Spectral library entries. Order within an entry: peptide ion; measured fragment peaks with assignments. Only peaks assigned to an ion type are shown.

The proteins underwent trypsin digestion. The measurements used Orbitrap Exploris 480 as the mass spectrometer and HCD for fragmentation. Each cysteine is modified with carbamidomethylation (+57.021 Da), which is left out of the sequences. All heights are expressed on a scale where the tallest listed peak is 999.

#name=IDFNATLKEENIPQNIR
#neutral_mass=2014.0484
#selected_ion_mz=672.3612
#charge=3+
#	M/Z	abundance	ion
1	120.081	236	imm. F
2	175.119	115	y1
3	201.123	231	a2
4	229.118	193	b2
5	314.182	250	y5^2+
6	627.357	999	y5
7	763.421	79	y13^2+
8	854.483	83	y7
9	893.976	158	y15^2+
10	951.489	160	y16^2+
11	983.529	84	y8
12	1112.576	175	y9
13	1143.578	175	b10-18
14	1275.620	84	b11
Confidence in the match: high